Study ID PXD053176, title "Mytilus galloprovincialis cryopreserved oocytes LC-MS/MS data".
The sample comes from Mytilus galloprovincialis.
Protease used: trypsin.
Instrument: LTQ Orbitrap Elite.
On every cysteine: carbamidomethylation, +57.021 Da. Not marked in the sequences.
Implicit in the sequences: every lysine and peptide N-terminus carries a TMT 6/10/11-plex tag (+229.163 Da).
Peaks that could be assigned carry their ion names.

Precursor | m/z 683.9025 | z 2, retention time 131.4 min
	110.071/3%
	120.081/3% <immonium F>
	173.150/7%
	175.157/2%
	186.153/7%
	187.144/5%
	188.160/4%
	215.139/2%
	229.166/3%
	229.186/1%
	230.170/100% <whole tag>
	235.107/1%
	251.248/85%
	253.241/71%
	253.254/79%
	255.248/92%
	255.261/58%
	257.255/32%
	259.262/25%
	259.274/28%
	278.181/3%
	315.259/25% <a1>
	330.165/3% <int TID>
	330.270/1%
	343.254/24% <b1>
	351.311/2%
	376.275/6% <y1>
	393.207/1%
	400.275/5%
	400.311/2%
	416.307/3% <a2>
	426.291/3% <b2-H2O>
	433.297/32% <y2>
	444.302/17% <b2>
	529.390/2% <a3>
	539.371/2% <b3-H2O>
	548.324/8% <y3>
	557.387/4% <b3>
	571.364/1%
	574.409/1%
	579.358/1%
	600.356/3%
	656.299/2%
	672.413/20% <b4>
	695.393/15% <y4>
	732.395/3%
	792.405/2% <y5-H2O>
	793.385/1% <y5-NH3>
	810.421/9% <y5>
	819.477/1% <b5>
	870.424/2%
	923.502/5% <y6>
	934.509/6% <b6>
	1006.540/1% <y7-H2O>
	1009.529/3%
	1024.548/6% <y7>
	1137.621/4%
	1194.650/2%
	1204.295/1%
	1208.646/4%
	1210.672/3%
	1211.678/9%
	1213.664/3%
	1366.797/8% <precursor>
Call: ITIDFDGK
Est. probability: 0.99
Modified residues: only the fixed ones | Theoretical neutral mass: 1365.7910 Da | Explained intensity: 35% | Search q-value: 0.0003 | Source protein: VWFD domain-containing protein (MGAL_10B075027, A0A8B6DL53) | Order taken from the database: none